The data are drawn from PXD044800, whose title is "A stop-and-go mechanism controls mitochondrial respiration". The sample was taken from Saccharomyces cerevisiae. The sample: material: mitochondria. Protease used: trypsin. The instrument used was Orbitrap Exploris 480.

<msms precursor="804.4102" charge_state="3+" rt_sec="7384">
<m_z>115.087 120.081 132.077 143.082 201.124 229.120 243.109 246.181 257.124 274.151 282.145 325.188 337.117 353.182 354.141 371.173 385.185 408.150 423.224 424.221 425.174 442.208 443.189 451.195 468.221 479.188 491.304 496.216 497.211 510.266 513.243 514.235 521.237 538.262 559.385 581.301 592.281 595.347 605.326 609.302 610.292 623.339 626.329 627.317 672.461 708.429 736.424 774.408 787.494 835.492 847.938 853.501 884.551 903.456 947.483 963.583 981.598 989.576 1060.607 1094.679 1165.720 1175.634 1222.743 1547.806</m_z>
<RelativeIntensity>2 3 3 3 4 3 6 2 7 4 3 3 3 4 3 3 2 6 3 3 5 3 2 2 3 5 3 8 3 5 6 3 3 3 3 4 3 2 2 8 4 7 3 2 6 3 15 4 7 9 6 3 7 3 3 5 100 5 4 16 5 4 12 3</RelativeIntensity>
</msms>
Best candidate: EVAAFAQFGSDLDASTK(+57.02)QTLVR [doubtful, 35%]
Measured neutral mass: 2410.209 Da
Fragment assignments: 989.576 = y8, 1060.607 = y9, 1175.634 = y10, 1547.806 = y14, 774.408 = y14(2+), 847.938 = y15(2+), 947.483 = y17(2+), 229.120 = b2, 903.456 = y16-NH3(2+), 282.145 = b3-H2O, 353.182 = b4-H2O, 201.124 = a2, 120.081 = immonium F